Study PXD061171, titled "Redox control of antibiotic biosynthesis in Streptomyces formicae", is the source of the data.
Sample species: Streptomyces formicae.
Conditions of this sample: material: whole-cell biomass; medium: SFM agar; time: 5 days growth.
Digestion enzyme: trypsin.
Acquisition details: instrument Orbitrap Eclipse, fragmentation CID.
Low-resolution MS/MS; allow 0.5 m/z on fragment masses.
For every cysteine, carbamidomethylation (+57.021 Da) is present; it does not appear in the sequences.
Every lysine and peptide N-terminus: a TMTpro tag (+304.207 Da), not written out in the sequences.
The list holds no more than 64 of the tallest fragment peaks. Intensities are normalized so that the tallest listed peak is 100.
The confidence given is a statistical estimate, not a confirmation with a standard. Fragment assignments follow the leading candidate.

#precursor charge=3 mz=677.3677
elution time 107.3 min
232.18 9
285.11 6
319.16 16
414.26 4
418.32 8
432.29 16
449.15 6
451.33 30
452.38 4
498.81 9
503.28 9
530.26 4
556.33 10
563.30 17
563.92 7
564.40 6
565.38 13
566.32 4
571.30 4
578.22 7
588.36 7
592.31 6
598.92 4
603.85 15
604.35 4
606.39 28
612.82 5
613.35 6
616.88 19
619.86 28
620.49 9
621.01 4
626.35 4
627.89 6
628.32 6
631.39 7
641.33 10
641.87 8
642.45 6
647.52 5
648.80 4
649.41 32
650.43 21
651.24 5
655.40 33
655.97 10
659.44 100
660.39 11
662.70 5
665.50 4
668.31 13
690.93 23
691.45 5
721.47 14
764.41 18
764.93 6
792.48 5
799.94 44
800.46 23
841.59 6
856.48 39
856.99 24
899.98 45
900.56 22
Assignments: 232.18 (y2); 319.16 (y3); 432.29 (y4); 503.28 (y5); 563.30 (b8++); 619.86 (b9++); 655.40 (b10++); 690.93 (b11++); 721.47 (y7); 764.41 (b12++); 792.48 (y8); 799.94 (b13++); 856.48 (b14++); 899.98 (b15++)
Interpretation: YATDAAVELAAFALSGR
Reliability: 0.90
Not ruled out: none in contention
Calculated mass: 2029.0805 Da; Matched intensity: 35%; Cleavages seen: 8 of 16; From protein: Putative peptidase (KY5_5229c, A0A291QFF3); Residues: 112-128; Neutral mass: 2029.081 Da; Termini: one end was not made by the enzyme; Order taken from the database: Y1-E8, G16-R17